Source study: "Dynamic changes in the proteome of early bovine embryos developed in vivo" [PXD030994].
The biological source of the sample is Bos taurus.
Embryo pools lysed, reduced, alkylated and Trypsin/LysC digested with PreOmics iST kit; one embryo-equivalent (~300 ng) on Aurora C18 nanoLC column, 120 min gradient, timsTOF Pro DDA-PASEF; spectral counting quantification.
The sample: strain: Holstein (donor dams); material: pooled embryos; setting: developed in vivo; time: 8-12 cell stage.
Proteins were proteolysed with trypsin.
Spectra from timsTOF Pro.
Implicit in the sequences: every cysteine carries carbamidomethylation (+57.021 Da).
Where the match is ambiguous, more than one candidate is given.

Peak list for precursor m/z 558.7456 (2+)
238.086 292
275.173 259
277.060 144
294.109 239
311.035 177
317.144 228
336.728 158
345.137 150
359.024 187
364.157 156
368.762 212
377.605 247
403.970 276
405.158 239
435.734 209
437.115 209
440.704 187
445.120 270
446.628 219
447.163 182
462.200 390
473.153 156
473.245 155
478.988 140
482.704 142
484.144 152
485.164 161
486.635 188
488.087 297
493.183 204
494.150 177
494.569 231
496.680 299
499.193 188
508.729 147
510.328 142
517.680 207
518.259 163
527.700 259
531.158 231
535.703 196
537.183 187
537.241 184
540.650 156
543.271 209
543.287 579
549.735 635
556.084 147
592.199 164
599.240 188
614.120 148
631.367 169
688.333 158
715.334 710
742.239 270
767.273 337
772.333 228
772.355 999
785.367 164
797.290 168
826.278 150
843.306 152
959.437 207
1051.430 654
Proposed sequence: TGGEGGDGPDVR
Reliability: 90%
Chemical formula: C43H69N15O20
Error: -6.9 ppm
Protein match: GAGE domain-containing protein (A0AAA9SJU1)
Position in protein: 75-86
Neutral mass: 1115.477 Da
Order not shown by the fragments: T1-E4, G6-D7, G8-D10, V11-R12
Labelled peaks:
238.086 292 ?
275.173 259 ?
277.060 144 ?
294.109 239 ?
311.035 177 ?
317.144 228 a4
336.728 158 ?
345.137 150 b4
359.024 187 ?
364.157 156 ?
368.762 212 ?
377.605 247 ?
403.970 276 ?
405.158 239 ?
435.734 209 ?
437.115 209 ?
440.704 187 ?
445.120 270 ?
446.628 219 ?
447.163 182 ?
462.200 390 ?
473.153 156 ?
473.245 155 ?
478.988 140 ?
482.704 142 ?
484.144 152 ?
485.164 161 ?
486.635 188 ?
488.087 297 ?
493.183 204 ?
494.150 177 ?
494.569 231 ?
496.680 299 ?
499.193 188 ?
508.729 147 ?
510.328 142 ?
517.680 207 ?
518.259 163 ?
527.700 259 ?
531.158 231 ?
535.703 196 ?
537.183 187 ?
537.241 184 ?
540.650 156 ?
543.271 209 ?
543.287 579 y5
549.735 635 precursor-H2O^2
556.084 147 ?
592.199 164 ?
599.240 188 ?
614.120 148 ?
631.367 169 ?
688.333 158 ?
715.334 710 y7
742.239 270 ?
767.273 337 ?
772.333 228 ?
772.355 999 y8
785.367 164 ?
797.290 168 ?
826.278 150 ?
843.306 152 b10
959.437 207 ?
1051.430 654 ?